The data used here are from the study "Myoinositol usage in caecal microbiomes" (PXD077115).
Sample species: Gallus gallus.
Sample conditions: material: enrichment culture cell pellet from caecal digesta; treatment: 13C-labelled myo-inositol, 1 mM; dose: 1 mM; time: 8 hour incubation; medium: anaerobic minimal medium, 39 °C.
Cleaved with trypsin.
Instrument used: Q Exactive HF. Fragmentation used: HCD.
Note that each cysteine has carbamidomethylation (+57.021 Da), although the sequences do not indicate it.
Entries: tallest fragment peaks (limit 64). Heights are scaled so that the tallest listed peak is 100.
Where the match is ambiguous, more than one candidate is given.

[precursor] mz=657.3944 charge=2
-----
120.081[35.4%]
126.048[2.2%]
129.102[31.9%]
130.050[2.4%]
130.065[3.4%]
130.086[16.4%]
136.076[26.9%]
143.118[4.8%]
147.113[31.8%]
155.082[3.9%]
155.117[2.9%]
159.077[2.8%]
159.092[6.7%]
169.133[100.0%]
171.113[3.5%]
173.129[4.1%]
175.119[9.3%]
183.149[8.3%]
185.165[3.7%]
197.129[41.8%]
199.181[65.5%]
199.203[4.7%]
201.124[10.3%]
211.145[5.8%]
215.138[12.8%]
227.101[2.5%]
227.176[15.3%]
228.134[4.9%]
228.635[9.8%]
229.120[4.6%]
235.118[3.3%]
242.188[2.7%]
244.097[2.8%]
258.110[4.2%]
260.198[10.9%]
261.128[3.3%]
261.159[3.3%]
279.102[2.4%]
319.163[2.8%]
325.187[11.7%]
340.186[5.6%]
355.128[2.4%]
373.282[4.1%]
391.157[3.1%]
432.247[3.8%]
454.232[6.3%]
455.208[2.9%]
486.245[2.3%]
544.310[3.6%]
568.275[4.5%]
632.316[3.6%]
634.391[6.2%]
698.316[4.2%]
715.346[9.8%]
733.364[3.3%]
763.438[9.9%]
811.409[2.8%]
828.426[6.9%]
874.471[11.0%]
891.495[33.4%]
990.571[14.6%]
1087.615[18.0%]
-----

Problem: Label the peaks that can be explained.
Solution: {"169.133": "internal PV-28", "199.181": "a2", "197.129": "internal PV", "120.081": "imm(F)", "891.495": "y7", "129.102": "y1-18", "147.113": "y1", "1087.615": "y9", "130.086": "y1-17", "227.176": "b2", "990.571": "y8", "325.187": "internal PVQ", "874.471": "y7-17", "260.198": "y2", "763.438": "y6", "715.346": "internal PVQENF", "183.149": "internal LP-28", "454.232": "internal PVQE", "634.391": "y5", "211.145": "internal LP", "228.134": "internal VQ", "568.275": "internal PVQEN", "258.110": "internal QE", "373.282": "y3", "544.310": "y9^2", "261.159": "internal FL", "242.188": "y2-18"}

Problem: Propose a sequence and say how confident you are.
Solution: LLPVQENFLIK
Conf.: very high, 98%
Other possibilities: none close

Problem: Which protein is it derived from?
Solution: Calbindin (CALB1, P04354), residues 171 to 181; it is shared, with other genes numbering 2.

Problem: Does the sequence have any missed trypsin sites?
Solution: Missed cleavages: none.

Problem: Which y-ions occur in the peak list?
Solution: y1, y2, y3, y5, y6, y7, y8 and y9.